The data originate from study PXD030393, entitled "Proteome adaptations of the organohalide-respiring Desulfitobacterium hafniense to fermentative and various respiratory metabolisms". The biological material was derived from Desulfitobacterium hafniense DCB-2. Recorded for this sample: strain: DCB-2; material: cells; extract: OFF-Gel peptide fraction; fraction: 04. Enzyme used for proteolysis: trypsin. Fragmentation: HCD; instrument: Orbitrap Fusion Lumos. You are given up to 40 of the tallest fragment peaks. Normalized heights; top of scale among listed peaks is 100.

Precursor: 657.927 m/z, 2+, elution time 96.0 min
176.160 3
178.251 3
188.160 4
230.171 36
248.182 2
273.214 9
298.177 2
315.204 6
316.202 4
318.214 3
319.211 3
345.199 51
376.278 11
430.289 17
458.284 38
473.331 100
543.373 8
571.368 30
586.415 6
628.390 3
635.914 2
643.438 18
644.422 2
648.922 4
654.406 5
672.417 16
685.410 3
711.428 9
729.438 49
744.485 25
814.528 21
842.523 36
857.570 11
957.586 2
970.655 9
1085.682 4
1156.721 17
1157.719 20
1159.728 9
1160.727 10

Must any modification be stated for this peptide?
Yes, list a TMT 6/10/11-plex tag on the N-terminus and a TMT 6/10/11-plex tag on K8.

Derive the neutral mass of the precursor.
1313.839 Da [(m/z − 1.00728) × 2].

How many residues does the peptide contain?
8 amino acid residues.

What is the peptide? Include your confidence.
(tmt)-DLLTGLPK(tmt)
ID confidence: almost certain

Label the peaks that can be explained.
230.171 [whole tag]; 345.199 [b(1)]; 376.278 [y(1)]; 430.289 [a(2)]; 458.284 [b(2)]; 473.331 [y(2)]; 543.373 [a(3)]; 571.368 [b(3)]; 586.415 [y(3)]; 643.438 [y(4)]; 644.422 [a(4)]; 648.922 [precursor-H2O++]; 654.406 [b(4)-H2O]; 672.417 [b(4)]; 711.428 [b(5)-H2O]; 729.438 [b(5)]; 744.485 [y(5)]; 814.528 [a(6)]; 842.523 [b(6)]; 857.570 [y(6)]; 970.655 [y(7)]